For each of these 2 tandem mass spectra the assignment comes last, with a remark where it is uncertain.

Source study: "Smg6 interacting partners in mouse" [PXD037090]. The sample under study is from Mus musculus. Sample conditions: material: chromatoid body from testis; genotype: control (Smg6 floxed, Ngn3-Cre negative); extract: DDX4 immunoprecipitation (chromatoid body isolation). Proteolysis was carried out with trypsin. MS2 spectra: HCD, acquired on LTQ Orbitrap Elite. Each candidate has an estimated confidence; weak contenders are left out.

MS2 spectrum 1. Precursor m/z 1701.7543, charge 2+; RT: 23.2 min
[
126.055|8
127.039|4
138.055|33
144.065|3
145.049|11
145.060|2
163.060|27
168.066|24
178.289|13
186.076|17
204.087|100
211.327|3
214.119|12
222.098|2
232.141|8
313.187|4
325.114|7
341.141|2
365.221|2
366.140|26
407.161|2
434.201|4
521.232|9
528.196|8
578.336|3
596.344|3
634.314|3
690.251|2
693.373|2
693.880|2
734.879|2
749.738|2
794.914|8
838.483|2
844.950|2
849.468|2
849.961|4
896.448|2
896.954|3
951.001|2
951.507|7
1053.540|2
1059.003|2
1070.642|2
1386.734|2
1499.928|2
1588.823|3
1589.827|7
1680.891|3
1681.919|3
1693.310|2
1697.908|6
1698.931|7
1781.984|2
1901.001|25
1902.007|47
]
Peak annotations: 232.141 = y2, 434.201 = y4, 521.232 = y5, 634.314 = y6, 693.373 = y13++, 214.119 = b2, 313.187 = b3, 596.344 = b6, 138.055 = HexNAc fragment, 144.065 = HexNAc fragment, 168.066 = HexNAc-2H2O, 186.076 = HexNAc-H2O, 204.087 = HexNAc, 366.140 = HexHexNAc, 528.196 = Hex2HexNAc, 849.468 = Y0++, 951.001 = Y1++, 1697.908 = Y0, 1901.001 = Y1, 693.880 = y13++ M+1, 951.507 = Y1++ M+1, 1902.007 = Y1 M+1
Plausible peptides:
- VNVPSVQILN[Glycan:HexNAc2Hex8]LSSDGR at M+2 (prob. 90%)

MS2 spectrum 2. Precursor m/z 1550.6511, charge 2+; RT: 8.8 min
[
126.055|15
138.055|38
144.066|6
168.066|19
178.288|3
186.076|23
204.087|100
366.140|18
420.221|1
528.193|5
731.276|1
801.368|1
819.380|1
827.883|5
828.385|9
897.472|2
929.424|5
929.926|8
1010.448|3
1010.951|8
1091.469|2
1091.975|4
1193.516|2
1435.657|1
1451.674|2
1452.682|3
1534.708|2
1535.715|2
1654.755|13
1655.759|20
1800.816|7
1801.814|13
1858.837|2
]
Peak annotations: none
Plausible peptides: none found